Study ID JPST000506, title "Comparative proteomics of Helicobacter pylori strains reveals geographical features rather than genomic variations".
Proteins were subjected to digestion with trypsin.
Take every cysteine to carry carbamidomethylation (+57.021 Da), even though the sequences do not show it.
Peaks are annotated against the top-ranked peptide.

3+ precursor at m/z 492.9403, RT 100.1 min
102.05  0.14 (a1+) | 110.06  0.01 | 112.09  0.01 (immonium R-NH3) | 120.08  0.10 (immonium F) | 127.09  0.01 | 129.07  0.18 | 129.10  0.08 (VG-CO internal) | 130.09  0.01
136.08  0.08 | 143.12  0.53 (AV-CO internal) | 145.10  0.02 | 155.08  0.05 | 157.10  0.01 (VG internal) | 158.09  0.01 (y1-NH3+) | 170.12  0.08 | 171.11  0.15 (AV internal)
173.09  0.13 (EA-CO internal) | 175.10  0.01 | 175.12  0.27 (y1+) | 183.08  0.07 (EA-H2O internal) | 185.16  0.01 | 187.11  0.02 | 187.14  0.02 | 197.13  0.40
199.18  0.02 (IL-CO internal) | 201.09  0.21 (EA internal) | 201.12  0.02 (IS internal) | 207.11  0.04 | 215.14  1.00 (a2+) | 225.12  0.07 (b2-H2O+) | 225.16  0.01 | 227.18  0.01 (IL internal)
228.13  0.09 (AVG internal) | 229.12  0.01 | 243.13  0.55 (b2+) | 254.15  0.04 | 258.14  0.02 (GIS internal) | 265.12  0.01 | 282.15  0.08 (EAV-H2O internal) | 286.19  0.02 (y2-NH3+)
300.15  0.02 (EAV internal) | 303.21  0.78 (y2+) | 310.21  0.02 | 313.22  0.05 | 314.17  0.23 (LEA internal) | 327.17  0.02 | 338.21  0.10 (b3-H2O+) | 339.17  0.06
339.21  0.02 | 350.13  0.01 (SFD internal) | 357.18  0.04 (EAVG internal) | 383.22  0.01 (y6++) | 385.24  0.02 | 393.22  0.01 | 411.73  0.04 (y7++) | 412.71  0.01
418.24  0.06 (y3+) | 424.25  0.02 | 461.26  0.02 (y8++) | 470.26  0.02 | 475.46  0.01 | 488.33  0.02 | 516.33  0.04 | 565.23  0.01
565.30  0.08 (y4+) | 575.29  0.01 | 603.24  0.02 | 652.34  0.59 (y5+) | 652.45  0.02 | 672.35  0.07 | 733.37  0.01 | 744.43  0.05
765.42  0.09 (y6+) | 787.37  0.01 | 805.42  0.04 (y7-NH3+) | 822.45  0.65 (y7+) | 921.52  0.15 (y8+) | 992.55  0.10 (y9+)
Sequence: EILEAVGISFDKR [very high, 99%]
Modified residues: none | Precursor error: +0.5 ppm | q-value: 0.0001 | Protein match: Small ribosomal subunit protein uS13 (rpsM, P56020) | Protein's organism: Helicobacter pylori | Precursor neutral mass: 1475.799 Da | Residues the ladder does not order: E1-I2, L3-E4